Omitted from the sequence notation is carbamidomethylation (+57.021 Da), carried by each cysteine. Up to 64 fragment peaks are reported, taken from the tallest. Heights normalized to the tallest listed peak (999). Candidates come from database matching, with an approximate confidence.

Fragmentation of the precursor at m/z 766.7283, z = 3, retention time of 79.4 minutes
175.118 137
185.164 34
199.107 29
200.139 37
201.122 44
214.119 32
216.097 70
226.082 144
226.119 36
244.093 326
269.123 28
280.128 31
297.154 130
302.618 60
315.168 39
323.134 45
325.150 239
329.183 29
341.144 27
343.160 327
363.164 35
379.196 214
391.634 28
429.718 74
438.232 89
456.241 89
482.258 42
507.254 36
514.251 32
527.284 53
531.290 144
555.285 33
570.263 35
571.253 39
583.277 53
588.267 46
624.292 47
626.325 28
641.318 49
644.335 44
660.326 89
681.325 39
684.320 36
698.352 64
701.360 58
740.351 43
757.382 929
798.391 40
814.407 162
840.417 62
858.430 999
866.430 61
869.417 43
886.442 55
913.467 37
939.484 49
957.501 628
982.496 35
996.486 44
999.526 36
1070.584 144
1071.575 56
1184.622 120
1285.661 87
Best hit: ENVLANGPAFTNLVTPENLER [very high]
Modifications: none
Intensity explained: 84%
Bond coverage: 16 of 20
Organism: Aspergillus brasiliensis
Residues the ladder does not order: E1-N2, P8-A9, N18-E20
Identified fragments:
175.118 → y1
531.290 → y4
660.326 → y5
757.382 → y6
379.196 → y6++
858.430 → y7
429.718 → y7++
957.501 → y8
1070.584 → y9
1184.622 → y10
1285.661 → y11
886.442 → y16++
244.093 → b2
343.160 → b3
456.241 → b4
527.284 → b5
641.318 → b6
698.352 → b7
866.430 → b9
740.351 → y6-NH3
840.417 → y7-H2O
939.484 → y8-H2O
913.467 → y17-NH3++
226.082 → b2-H2O
325.150 → b3-H2O
438.232 → b4-H2O
624.292 → b6-NH3
681.325 → b7-NH3
996.486 → b10-NH3
216.097 → a2
315.168 → a3
199.107 → int. TP
201.122 → int. VT
214.119 → int. NV
226.119 → int. GPA
269.123 → int. NGP
323.134 → int. PEN-H2O
329.183 → int. TNL
341.144 → int. PEN
363.164 → int. FTN
644.335 → int. PAFTNL

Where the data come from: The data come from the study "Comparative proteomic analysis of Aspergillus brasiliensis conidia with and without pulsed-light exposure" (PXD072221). The sample was taken from Aspergillus brasiliensis CBS 101740. Proteins briefly migrated in SDS-PAGE, excised as a single band, cysteines alkylated, trypsin digested; label-free LC-MS/MS on a Q Exactive HF. Sample conditions: strain: CBS 101740; material: conidia; treatment: pulsed light; dose: 1.24 J/cm2. enzyme=trypsin. Mass spectrometer used: Q Exactive HF.